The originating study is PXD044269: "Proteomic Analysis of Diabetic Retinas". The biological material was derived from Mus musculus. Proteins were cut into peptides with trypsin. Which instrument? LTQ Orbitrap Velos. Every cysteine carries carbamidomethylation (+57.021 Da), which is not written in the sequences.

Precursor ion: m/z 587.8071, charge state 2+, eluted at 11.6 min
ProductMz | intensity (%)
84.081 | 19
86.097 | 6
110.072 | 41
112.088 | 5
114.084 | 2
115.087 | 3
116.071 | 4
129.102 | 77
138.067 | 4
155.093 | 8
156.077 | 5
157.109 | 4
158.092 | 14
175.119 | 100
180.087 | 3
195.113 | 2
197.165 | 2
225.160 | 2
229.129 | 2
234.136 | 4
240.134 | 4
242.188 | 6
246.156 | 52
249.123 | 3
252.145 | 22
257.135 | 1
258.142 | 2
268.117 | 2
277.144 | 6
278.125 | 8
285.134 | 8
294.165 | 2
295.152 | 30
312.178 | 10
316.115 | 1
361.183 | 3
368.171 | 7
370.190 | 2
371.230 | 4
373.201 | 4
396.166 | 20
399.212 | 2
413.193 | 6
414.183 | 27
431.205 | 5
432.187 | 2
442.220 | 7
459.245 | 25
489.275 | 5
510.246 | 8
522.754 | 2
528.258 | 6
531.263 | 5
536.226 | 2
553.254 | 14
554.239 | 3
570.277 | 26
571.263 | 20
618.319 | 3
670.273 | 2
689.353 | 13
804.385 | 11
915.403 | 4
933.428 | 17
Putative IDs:
1) LKEDAEKDAR | 0.99
Modifications: none
Formula: C48H83N15O19
Precursor mass error: +0.6 ppm
Bonds covered: 9 of 9
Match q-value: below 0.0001
Fragment matches:
175.119  y1
246.156  y2
84.081  Imm-K-17
933.428  y8
158.092  y1-17
689.353  y6
804.385  y7
86.097  Imm-L/I
242.188  b2
489.275  y4
112.088  Imm-R-17
531.263  y9^2+
371.230  b3
157.109  y1-18
618.319  y5
361.183  y3
225.160  b2-17
229.129  y2-17
522.754  y9-17^2+
316.115  internal EDA